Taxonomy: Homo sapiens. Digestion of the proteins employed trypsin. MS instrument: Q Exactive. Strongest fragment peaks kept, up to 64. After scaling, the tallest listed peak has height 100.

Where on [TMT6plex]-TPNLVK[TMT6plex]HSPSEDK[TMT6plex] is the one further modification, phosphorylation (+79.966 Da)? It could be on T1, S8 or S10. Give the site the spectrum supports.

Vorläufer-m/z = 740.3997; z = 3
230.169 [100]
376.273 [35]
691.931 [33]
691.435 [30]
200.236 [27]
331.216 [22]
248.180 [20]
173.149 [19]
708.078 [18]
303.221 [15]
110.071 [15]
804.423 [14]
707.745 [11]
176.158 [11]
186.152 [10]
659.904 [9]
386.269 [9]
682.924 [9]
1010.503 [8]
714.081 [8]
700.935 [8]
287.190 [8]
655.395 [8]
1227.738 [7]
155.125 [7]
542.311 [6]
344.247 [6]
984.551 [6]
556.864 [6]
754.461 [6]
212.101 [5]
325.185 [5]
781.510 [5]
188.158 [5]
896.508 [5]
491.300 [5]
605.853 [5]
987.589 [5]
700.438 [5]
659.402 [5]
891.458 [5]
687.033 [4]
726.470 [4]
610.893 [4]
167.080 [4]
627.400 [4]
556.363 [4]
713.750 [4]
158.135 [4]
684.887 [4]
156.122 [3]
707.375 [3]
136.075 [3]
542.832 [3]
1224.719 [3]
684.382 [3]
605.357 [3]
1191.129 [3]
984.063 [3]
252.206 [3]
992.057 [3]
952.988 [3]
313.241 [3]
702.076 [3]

The site turns out to be S8: [TMT6plex]-TPNLVK[TMT6plex]HS[Phospho]PSEDK[TMT6plex]. Compatible with y4 at 707.375 and y5 at 804.423: S8. Not compatible: S10. Putting the modification on S8 matches b1 at 331.216, b3 at 542.311 and b4 at 655.395; putting it on T1 does not.

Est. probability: 90%
Peak identities: 376.273 y1, 491.300 y2, 707.375 y4, 804.423 y5, 331.216 b1, 542.311 b3, 655.395 b4, 754.461 b5, 556.363 b6++, 1010.503 y7-H3PO4, 684.382 y8-H3PO4++, 659.402 b8-H3PO4++, 303.221 a1, 627.400 a4, 726.470 a5, 707.745 prec-H3PO4+++, 325.185 internal-PNL, 781.510 internal-PNLVK[TMT6plex], 110.071 H immonium, 230.169 cleaved tag, 684.887 y8-H3PO4++ M+1, 708.078 prec-H3PO4+++ M+1